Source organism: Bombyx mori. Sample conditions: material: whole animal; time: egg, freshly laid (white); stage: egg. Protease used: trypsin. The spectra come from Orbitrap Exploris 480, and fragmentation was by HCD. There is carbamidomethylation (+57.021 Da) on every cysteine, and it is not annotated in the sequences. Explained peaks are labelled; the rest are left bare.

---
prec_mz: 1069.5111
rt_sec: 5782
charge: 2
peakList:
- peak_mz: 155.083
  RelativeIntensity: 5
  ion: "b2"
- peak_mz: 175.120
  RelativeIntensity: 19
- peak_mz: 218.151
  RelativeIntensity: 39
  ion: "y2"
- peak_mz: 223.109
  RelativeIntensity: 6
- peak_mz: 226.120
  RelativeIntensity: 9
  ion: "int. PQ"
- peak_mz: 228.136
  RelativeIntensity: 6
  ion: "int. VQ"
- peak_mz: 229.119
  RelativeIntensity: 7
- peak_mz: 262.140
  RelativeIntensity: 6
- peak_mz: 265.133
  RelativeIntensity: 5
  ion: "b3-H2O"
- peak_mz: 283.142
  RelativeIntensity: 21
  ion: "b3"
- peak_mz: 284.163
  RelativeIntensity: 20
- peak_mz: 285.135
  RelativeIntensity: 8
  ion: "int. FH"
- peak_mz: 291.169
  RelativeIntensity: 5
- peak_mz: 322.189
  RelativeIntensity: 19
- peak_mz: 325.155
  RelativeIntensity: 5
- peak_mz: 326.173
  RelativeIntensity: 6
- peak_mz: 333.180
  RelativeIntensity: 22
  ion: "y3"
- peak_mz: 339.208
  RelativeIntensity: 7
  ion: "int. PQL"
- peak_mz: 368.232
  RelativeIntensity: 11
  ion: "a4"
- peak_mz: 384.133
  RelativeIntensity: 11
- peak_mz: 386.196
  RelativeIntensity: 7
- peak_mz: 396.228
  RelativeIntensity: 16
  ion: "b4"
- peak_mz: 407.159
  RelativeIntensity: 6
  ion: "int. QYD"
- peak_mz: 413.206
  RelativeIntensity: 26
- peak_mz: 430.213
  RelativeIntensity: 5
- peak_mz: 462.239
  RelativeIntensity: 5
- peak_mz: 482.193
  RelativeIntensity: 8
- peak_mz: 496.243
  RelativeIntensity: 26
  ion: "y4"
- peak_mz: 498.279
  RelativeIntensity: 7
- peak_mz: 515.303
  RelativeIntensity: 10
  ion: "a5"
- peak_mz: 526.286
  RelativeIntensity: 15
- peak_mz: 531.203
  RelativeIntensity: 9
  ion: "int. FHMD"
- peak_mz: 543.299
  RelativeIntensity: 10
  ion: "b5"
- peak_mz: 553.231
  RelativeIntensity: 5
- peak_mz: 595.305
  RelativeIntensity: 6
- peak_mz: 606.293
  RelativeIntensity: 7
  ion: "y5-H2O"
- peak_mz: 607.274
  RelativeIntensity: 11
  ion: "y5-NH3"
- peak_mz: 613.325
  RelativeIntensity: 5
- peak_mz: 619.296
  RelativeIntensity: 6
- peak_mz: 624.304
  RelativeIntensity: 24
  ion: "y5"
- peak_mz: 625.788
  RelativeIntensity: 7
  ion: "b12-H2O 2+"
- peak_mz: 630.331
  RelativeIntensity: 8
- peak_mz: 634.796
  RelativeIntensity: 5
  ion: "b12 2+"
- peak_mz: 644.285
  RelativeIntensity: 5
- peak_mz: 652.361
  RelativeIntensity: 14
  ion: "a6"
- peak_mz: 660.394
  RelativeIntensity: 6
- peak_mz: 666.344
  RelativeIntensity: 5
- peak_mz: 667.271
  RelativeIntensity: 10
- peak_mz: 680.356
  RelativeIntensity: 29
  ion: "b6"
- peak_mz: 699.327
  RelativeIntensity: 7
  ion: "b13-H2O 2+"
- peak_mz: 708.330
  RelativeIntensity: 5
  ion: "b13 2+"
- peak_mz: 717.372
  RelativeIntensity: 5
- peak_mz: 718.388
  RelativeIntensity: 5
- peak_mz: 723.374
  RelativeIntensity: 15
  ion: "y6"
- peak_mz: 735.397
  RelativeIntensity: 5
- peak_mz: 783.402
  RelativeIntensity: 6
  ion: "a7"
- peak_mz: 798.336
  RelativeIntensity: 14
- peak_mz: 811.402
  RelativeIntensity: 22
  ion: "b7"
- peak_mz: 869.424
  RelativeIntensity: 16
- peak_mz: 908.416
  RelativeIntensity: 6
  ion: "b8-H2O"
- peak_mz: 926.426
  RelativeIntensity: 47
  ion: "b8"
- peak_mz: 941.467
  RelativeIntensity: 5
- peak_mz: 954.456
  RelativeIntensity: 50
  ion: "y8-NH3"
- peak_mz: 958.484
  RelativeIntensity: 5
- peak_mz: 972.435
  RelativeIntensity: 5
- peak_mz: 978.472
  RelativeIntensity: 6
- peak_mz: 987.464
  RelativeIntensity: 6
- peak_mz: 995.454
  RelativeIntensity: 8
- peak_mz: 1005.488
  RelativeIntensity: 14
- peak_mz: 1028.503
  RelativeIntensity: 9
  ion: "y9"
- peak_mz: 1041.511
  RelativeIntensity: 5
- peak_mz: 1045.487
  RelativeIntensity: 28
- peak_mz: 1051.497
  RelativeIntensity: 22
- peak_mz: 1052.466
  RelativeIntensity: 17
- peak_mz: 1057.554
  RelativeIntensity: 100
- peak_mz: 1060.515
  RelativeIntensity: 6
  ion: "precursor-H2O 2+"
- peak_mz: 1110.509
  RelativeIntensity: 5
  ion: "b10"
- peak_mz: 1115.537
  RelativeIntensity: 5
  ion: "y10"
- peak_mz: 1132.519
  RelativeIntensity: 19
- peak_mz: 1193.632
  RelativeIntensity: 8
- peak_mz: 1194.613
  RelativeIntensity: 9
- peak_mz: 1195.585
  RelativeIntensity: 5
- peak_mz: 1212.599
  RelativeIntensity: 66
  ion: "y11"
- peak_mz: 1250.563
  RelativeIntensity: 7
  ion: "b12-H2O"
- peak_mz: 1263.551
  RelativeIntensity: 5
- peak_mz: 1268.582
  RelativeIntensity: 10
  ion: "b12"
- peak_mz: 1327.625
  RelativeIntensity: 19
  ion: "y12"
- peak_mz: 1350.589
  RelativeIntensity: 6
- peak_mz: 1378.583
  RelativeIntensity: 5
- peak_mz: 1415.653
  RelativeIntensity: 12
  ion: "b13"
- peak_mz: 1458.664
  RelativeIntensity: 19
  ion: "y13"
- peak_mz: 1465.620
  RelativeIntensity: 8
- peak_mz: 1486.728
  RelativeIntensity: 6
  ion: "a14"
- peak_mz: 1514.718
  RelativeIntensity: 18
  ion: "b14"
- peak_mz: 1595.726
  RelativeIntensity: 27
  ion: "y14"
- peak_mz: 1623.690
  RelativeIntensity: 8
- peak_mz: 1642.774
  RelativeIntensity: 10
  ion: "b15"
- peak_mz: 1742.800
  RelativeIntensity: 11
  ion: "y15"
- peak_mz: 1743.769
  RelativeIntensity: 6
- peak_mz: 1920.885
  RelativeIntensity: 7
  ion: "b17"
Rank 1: GPQLFHMDPSGTFVQYDAK
Confidence: almost certain
Elemental formula: C97H140N24O29S; Intensity explained: 55%; Cleavages seen: 15 of 18; From protein: Proteasome subunit alpha type (692836, A0A8R2DQD6); Position in protein: 151-169; Taxon: Bombyx mori; Stretches of unproven order: G1-P2, G11-T12, A18-K19